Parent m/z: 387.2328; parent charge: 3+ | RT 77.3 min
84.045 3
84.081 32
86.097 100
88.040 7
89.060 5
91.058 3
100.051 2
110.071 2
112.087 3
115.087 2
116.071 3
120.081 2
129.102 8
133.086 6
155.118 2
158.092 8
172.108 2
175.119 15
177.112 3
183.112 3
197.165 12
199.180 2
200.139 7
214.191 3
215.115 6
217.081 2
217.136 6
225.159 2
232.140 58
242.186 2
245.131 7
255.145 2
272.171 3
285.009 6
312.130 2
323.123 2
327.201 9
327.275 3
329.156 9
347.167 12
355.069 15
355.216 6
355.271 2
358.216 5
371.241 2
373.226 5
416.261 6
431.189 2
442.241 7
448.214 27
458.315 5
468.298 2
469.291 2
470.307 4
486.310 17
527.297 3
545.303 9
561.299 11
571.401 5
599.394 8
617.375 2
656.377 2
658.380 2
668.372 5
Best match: KLMILITDGR
Estimated confidence: almost certain, 99%
Calculated mass: 1158.6795 Da
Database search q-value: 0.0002
Protein match: Vitrin (VIT, Q6UXI7)
Measured neutral mass: 1158.677 Da
Assignments:
84.045 3 unknown
84.081 32 K-NH3 immonium
86.097 100 L/I immonium
88.040 7 D immonium
89.060 5 unknown
91.058 3 unknown
100.051 2 unknown
110.071 2 unknown
112.087 3 R-NH3 immonium
115.087 2 unknown
116.071 3 unknown
120.081 2 unknown
129.102 8 unknown
133.086 6 unknown
155.118 2 unknown
158.092 8 y1-NH3
172.108 2 unknown
175.119 15 y1
177.112 3 unknown
183.112 3 unknown
197.165 12 unknown
199.180 2 unknown
200.139 7 unknown
214.191 3 a2
215.115 6 y2-NH3
217.081 2 internal TD
217.136 6 internal LM-CO
225.159 2 b2-NH3
232.140 58 y2
242.186 2 b2
245.131 7 internal LM
255.145 2 unknown
272.171 3 unknown
285.009 6 unknown
312.130 2 unknown
323.123 2 unknown
327.201 9 unknown
327.275 3 unknown
329.156 9 y3-H2O
347.167 12 y3
355.069 15 unknown
355.216 6 b3-H2O
355.271 2 unknown
358.216 5 internal LMI
371.241 2 unknown
373.226 5 b3
416.261 6 unknown
431.189 2 y4-NH3
442.241 7 unknown
448.214 27 y4
458.315 5 a4
468.298 2 b4-H2O
469.291 2 unknown
470.307 4 unknown
486.310 17 b4
527.297 3 unknown
545.303 9 unknown
561.299 11 y5
571.401 5 a5
599.394 8 b5
617.375 2 unknown
656.377 2 y6-H2O
658.380 2 unknown
668.372 5 unknown

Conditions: Species of origin: Homo sapiens. Sample details: material: cartilage tissue; clinical group: osteoarthritis; extract: tryptic peptide digest. Proteins were proteolysed with trypsin. For these measurements the instrument was Q Exactive and fragmentation was done by HCD.